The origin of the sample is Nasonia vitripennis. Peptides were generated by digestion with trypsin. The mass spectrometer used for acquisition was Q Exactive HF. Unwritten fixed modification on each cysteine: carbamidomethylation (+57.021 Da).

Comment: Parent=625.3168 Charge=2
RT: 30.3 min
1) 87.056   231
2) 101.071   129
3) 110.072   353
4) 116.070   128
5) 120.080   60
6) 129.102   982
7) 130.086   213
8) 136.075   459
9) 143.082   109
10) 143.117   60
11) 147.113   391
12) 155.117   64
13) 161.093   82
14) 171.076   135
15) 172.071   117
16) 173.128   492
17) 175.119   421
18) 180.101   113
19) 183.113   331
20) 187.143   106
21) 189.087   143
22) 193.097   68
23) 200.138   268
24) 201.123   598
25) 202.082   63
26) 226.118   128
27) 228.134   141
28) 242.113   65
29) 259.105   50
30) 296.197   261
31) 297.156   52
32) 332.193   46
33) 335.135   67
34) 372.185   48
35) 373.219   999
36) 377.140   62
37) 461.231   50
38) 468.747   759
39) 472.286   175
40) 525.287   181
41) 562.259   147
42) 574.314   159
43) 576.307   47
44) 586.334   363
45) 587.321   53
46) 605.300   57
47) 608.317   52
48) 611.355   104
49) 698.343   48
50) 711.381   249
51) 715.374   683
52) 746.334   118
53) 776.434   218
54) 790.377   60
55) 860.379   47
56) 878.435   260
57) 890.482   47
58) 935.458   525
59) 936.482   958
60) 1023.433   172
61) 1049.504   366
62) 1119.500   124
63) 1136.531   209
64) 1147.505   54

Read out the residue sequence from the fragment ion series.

With m/z 625.3168 and charge 2+, the precursor has a neutral mass of 1248.619 Da.

The y series goes from the C-terminus, and its starting value is water plus a proton (19.018):
y1 175.119: +156.101 = R
y3 373.219: +198.100 = perhaps P + T (order unknown)
y4 472.286: +99.067 = V
y5 586.334: +114.048 = N
y6 715.374: +129.040 = E
y7 878.435: +163.061 = Y
y8 935.458: +57.023 = G
y9 1049.504: +114.046 = N
y10 1136.531: +87.027 = S
Gap between the last y ion and the whole peptide (MH+): 113.10 = L/I

The b ladder begins at 1.007 (a proton) and is read from the N-terminus:
b2 201.123: +200.116 = perhaps L/I + S, or T + V (order unknown)
b4 372.185: +171.062 = perhaps G + N (order unknown)

Combined: LSNGYENV(198.100 Da)R. These steps give only the mass of each gap. Each L may be isoleucine.

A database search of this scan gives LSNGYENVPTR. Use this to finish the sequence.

PT accounts for the 198.100 gap (calc. 198.100).
Calculated mass 1248.610 Da; observed 1248.619 Da.

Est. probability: 0.90
Marked peaks: imm. N (87.06), imm. Y (136.08), internal NG (172.07), a(2) (173.13), y(1) (175.12), b(2)-H2O (183.11), b(2) (201.12), internal SN (202.08), internal SNG (259.11), b(3)-H2O (297.16), internal NGY (335.14), b(4) (372.19), y(3) (373.22), y(4) (472.29), y(5) (586.33), y(6)-NH3 (698.34), y(6) (715.37), b(8)-NH3 (860.38), y(7) (878.44), y(8) (935.46), y(9) (1049.50), y(10)-NH3 (1119.50), y(10) (1136.53)